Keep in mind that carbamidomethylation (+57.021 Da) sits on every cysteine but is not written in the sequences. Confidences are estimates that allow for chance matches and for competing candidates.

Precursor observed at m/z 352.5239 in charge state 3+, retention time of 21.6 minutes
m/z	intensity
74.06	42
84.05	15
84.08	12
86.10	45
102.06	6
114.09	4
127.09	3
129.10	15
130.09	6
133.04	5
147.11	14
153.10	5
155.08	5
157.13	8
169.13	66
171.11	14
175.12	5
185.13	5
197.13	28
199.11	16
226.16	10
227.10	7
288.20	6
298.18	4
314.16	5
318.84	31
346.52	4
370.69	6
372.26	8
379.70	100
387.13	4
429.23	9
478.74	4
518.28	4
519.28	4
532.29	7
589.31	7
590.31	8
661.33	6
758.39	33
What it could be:
1) TPVPECPKK | secure, 99%
Modified residues: only the fixed ones; Elemental formula: C46H78N12O14S; Explained intensity: 80%; Cleavages seen: 7 of 8; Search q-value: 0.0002; Neutral mass: 1054.550 Da
Ion assignments:
y6++	379.70
internal PV-CO	169.13
y1++	74.06
y6	758.39
y8+++	318.84
internal PV	197.13
b2	199.11
y1-H2O	129.10
Imm-E-H2O	84.05
y1	147.11
a2	171.11
Imm-K-NH3	84.08
internal PK	226.16
y7++	429.23
y3	372.26
y4	532.29
internal PE	227.10
y1-NH3	130.09
Imm-E	102.06
y5	661.33
y6-H2O++	370.69
Imm-C(cam)	133.04
internal PEC	387.13
b3	298.18
parent-H2O+++	346.52

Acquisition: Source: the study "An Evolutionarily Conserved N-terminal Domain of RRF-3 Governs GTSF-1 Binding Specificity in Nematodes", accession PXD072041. The study covers Caenorhabditis briggsae and Pristionchus pacificus. Digest: trypsin. The measurements used Q Exactive Plus as the mass spectrometer and HCD for fragmentation.